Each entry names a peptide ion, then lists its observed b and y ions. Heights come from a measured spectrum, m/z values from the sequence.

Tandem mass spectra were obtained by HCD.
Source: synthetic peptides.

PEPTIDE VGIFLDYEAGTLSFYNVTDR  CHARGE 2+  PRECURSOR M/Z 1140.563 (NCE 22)
```
175.119 / 88 (y1)
270.181 / 44 (b3)
290.146 / 88 (y2)
391.194 / 382 (y3)
417.250 / 147 (b4)
490.262 / 147 (y4)
530.334 / 177 (b5)
604.305 / 338 (y5)
645.361 / 250 (b6)
767.368 / 338 (y6)
808.424 / 206 (b7)
914.437 / 323 (y7)
932.442 / 29 (y16++)
937.467 / 353 (b8)
1001.469 / 1000 (y8)
1005.976 / 132 (y17++)
1008.504 / 456 (b9)
1065.525 / 191 (b10)
1114.553 / 368 (y9)
1166.573 / 162 (b11)
1215.600 / 294 (y10)
1272.622 / 838 (y11)
1279.657 / 206 (b12)
1343.659 / 618 (y12)
1366.689 / 88 (b13)
1472.702 / 338 (y13)
1513.757 / 29 (b14)
1635.765 / 235 (y14)
1676.821 / 44 (b15)
1750.792 / 221 (y15)
1889.932 / 118 (b17)
```

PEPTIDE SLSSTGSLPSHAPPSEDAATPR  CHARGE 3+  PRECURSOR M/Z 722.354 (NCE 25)
```
201.123 / 310 (b2)
272.172 / 10 (y2)
288.155 / 100 (b3)
444.257 / 20 (y4)
472.228 / 20 (y9++)
476.235 / 10 (b5)
515.294 / 40 (y5)
520.754 / 280 (y10++)
533.257 / 20 (b6)
563.280 / 10 (b12++)
624.802 / 30 (y12++)
630.321 / 30 (y6)
716.844 / 400 (y14++)
733.373 / 20 (b8)
773.386 / 90 (y15++)
816.902 / 110 (y16++)
845.413 / 480 (y17++)
895.937 / 290 (y18++)
896.921 / 90 (b19++)
939.453 / 300 (y19++)
943.448 / 70 (y9)
982.969 / 1000 (y20++)
1040.501 / 320 (y10)
1054.516 / 10 (b11)
1111.538 / 40 (y11)
1125.553 / 30 (b12)
1432.682 / 20 (y14)
```

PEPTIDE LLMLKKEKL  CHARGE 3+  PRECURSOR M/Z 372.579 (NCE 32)
```
132.102 / 490 (y1)
227.175 / 150 (b2)
260.197 / 350 (y2)
323.218 / 110 (y5++)
379.760 / 230 (y6++)
389.239 / 290 (y3)
445.281 / 630 (y7++)
501.823 / 310 (y8++)
517.334 / 650 (y4)
645.429 / 1000 (y5)
758.513 / 660 (y6)
889.554 / 260 (y7)
```

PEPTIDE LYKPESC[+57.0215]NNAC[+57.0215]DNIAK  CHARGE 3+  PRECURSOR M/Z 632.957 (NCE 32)
```
147.113 / 351 (y1)
218.150 / 491 (y2)
277.155 / 228 (b2)
331.234 / 88 (y3)
360.671 / 70 (y6++)
396.189 / 35 (y7++)
405.250 / 35 (b3)
439.707 / 35 (b7++)
445.277 / 263 (y4)
553.750 / 35 (b9++)
560.304 / 368 (y5)
590.248 / 35 (y10++)
631.345 / 88 (b5)
718.377 / 88 (b6)
720.334 / 1000 (y6)
746.811 / 228 (y13++)
791.372 / 614 (y7)
810.859 / 281 (y14++)
878.408 / 123 (b7)
892.391 / 105 (y15++)
905.415 / 193 (y8)
992.451 / 140 (b8)
1019.457 / 123 (y9)
1179.488 / 35 (y10)
1266.520 / 53 (y11)
1395.563 / 35 (y12)
1492.615 / 53 (y13)
```